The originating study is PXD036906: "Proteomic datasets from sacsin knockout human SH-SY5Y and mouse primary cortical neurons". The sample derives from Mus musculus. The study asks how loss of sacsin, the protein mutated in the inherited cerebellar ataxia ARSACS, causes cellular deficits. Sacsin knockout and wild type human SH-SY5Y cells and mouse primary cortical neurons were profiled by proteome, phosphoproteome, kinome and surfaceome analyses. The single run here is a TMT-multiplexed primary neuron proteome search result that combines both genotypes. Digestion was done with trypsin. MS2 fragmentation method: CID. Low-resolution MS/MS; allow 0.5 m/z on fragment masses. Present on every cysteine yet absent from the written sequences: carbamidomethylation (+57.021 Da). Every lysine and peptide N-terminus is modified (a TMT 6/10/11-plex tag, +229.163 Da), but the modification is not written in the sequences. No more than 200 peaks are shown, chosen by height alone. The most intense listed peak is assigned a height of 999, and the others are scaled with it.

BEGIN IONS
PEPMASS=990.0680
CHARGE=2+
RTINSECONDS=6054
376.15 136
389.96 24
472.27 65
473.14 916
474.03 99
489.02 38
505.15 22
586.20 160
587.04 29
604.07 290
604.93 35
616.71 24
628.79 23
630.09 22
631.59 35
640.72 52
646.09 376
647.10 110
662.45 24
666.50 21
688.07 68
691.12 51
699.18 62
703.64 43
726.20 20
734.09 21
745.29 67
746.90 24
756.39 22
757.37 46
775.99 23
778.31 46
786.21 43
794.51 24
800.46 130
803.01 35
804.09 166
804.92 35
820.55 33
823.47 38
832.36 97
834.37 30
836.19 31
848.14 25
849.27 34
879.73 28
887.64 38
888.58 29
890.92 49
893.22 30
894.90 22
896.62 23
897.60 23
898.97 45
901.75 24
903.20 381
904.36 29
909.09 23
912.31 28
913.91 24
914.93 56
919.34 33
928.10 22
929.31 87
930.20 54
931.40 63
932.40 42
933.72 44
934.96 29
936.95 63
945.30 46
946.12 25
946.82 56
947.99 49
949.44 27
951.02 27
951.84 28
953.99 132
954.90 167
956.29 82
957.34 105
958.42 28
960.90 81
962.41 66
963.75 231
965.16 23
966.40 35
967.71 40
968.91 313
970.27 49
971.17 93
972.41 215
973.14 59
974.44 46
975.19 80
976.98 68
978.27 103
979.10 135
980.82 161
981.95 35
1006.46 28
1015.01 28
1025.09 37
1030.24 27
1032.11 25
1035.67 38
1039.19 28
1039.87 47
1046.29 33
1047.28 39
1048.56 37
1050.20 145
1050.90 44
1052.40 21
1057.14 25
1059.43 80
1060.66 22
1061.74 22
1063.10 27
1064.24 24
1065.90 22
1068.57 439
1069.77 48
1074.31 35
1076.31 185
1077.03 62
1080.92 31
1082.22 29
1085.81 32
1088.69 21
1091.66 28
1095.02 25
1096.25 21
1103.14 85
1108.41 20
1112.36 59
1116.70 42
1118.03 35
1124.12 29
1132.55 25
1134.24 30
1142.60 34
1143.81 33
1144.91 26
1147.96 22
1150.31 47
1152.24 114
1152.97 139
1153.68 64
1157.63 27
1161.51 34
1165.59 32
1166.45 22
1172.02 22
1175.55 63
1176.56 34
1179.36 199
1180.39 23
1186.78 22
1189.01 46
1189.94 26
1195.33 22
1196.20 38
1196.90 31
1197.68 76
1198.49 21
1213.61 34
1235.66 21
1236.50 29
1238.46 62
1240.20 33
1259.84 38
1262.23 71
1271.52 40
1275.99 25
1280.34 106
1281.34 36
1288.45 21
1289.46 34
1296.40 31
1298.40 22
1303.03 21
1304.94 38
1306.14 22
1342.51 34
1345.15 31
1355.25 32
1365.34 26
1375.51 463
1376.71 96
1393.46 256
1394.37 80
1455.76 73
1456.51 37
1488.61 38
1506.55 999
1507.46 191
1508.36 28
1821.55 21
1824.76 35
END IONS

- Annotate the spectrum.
  376.15 y1+ | 473.14 y2+ | 586.20 y3+ | 699.18 y4+ | 800.46 y5+ | 929.31 y6+ | 1076.31 y7+ | 1175.55 y8+ | 1375.51 y10+ | 389.96 b1+ | 489.02 b2+ | 604.07 b3+ | 691.12 b4+ | 804.09 b5+ | 903.20 b6+ | 1050.20 b7+ | 1179.36 b8+ | 1280.34 b9+ | 1393.46 b10+ | 1506.55 b11+ | 912.31 y6-NH3+ | 1059.43 y7-NH3+ | 1271.52 y9-NH3+ | 786.21 b5-H2O+ | 1488.61 b11-H2O+ | 980.82 precursor-H2O++ | 474.03 y2+ M+1 | 587.04 y3+ M+1 | 604.93 b3+ M+1 | 804.92 b5+ M+1 | 904.36 b6+ M+1 | 930.20 y6+ M+1 | 1176.56 y8+ M+1 | 1180.39 b8+ M+1 | 1281.34 b9+ M+1 | 1376.71 y10+ M+1 | 1394.37 b10+ M+1 | 1507.46 b11+ M+1

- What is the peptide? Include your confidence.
  CVDSLVFETLIPK - 99%

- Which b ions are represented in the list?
  b1, b2, b3, b4, b5, b6, b7, b8, b9, b10 and b11.

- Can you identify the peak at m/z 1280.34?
  That's b9+ at m/z 1280.34, in other words the first 9 residues (CVDSLVFET), charge 1+.

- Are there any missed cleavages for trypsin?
  None.